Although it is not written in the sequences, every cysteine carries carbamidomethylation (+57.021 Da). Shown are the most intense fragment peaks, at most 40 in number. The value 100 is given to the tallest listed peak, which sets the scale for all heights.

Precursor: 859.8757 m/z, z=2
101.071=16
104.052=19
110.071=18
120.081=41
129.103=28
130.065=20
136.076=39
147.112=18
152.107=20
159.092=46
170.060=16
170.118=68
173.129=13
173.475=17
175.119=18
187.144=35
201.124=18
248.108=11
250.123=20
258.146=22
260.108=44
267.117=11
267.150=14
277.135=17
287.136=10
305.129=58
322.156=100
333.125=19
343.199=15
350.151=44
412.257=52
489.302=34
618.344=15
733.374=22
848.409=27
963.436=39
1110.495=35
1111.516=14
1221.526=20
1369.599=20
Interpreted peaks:
147.112 → y1 +K
489.302 → y3 +K[+86.0368]Q
618.344 → y4 +E
733.374 → y5 +D
848.409 → y6 +D
963.436 → y7 +D
1110.495 → y8 +F
1369.599 → y10 +MQ
350.151 → b2 +WY
129.103 → y1-H2O
258.146 → y2-NH3
1221.526 → y9-NH3
322.156 → a2
260.108 → internal-MQ
343.199 → internal-K[+86.0368]Q
101.071 → imm Q
104.052 → imm M
120.081 → imm F
136.076 → imm Y
159.092 → imm W
Hits:
- WYMQFDDDEK[+86.0368]QK, probability 90%
Chemical formula: C77H107N17O26S
Error: +4.3 ppm
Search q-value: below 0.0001
Source protein: AP-2 complex subunit sigma (Ap2s1, P62743)
Position in protein: 19-30

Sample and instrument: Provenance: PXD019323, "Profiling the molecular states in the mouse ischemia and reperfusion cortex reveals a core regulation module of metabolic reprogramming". Source species: Mus musculus. Proteolysis was carried out with trypsin. Fragmentation: HCD; instrument: Q Exactive Plus.